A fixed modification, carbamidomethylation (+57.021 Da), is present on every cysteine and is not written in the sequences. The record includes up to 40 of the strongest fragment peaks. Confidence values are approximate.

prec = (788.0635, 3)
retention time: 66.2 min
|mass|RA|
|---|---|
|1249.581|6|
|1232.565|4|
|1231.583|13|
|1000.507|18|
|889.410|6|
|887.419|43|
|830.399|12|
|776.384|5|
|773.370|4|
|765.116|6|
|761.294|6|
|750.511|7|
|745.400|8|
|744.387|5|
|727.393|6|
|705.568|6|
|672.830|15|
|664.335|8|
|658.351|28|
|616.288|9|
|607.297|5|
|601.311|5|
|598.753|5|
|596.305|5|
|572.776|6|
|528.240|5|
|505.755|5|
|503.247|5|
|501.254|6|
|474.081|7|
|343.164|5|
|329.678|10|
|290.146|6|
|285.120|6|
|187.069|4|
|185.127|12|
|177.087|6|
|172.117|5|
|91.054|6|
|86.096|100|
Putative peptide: ALTGTTTVDSGSASILGGDPTAVDR
Match confidence: 0.90
Close rivals: none found
Mods: none
Chemical formula: C97H164N28O40
Bond coverage: 9 of 24
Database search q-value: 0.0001
Protein match: ABC transporter ATP-binding protein (abcA, I3R3B0)
Organism: Haloferax mediterranei
Precursor neutral mass: 2361.169 Da
Marked peaks: 290.146 y2, 658.351 y6, 329.678 y6 2+, 773.370 y7, 830.399 y8, 887.419 y9, 1000.507 y10, 185.127 b2, 745.400 b8, 1249.581 b14, 727.393 b8-H2O, 1231.583 b14-H2O, 86.096 imm(L/I)

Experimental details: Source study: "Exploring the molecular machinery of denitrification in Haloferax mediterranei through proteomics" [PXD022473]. The analysed material came from Haloferax mediterranei ATCC 33500. Conditions of this sample: strain: R-4 (ATCC 33500); material: membrane fraction (detergent micelles); genotype: wild type; treatment: anaerobic with 50 mM nitrate (denitrifying); time: 6 days anaerobic incubation; medium: 20% salt water with 0.5% yeast extract; extract: Triton X-100 solubilised membrane proteins; method: reversed-phase peptide LC, positive ESI QTOF, Auto MS/MS. Peptides were generated by digestion with trypsin. Fragmentation was carried out by CID.